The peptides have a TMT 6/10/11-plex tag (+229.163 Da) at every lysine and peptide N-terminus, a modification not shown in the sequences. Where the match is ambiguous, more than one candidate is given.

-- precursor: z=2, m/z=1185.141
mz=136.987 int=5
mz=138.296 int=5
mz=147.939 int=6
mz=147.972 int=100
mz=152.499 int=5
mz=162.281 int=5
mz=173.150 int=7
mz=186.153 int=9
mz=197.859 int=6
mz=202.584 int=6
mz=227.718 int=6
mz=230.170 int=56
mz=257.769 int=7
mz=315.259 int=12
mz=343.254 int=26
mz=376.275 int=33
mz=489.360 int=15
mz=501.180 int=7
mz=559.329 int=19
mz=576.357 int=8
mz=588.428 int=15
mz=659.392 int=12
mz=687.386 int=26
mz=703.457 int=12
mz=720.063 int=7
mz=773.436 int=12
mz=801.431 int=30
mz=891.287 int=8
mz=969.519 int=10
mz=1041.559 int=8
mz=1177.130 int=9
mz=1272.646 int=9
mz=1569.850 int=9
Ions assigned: y1 +K 376.28; y2 +L 489.36; y3 +V 588.43; y4 +D 703.46; b1 +L 343.25; b3 +SE 559.33; b4 +Q 687.39; b5 +N 801.43; b7 +PA 969.52; b10-H2O 1272.65; a1 315.26; a4 659.39; a5 773.44; tag ion 230.17
ID: LSEQNPAASYYNVDVLK (0.99)
Modified residues: only the fixed ones | Calculated mass: 2368.2680 Da | Explained intensity: 56% | Backbone bonds with an ion: 9 of 16 | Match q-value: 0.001 | From protein: F-BAR domain only protein 2 (FCHO2, A0A8C0MEV7) | Precursor neutral mass: 2368.267 Da | Order taken from the database: S2-E3, P6-A7, A8-V13

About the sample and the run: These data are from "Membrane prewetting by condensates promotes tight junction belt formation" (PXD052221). The specimen is from Canis lupus familiaris. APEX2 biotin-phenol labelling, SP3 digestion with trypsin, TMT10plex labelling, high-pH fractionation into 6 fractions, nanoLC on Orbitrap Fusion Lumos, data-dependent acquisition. Conditions of this sample: strain: MDCK-II. Proteins were proteolysed with trypsin. For these measurements the instrument was Orbitrap Fusion Lumos.